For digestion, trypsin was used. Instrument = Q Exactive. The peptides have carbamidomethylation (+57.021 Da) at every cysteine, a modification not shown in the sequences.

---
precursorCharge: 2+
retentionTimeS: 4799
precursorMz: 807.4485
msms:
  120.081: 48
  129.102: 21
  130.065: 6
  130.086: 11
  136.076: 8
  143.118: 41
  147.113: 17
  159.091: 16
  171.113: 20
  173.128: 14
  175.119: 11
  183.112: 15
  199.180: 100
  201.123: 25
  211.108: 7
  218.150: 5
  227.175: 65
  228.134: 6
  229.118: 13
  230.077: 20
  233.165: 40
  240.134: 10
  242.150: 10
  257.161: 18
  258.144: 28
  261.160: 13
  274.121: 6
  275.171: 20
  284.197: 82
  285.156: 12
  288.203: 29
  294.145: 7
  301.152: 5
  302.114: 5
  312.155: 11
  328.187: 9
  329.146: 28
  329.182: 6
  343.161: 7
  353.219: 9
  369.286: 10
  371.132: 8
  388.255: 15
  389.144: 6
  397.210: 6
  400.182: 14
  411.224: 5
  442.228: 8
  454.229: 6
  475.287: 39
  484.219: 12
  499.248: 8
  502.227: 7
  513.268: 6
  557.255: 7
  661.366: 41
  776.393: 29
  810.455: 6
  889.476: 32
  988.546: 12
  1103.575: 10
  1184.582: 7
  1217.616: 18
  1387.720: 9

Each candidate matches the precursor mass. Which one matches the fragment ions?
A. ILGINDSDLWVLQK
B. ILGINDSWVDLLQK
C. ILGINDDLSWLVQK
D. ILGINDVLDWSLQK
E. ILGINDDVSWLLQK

Which one? D, ILGINDVLDWSLQK. b and y ions matched: 9 for A, 9 for B, 8 for C, 13 for D and 9 for E.

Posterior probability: 0.99
Interpreted peaks: y1 (147.113), y2 (275.171), y3 (388.255), y4 (475.287), y5 (661.366), y6 (776.393), y7 (889.476), y8 (988.546), y9 (1103.575), y10 (1217.616), y12 (1387.720), b2 (227.175), b3 (284.197), y1-H2O (129.102), y1-NH3 (130.086), y2-H2O (257.161), y2-NH3 (258.144), a2 (199.180), internal LG-CO (143.118), internal LG (171.113), internal SL-CO (173.128), internal SL-H2O (183.112), internal SL (201.123), internal IN (228.134), internal LD (229.118), internal ND (230.077), internal LQ (242.150), internal GIN (285.156), internal DW (302.114), internal DVL (328.187), internal NDV (329.146), internal SLQ (329.182), internal IND (343.161), internal DWS-H2O (371.132), internal DWS (389.144), internal GIND (400.182), internal INDV (442.228), internal LDWS (502.227), imm(W) (159.091)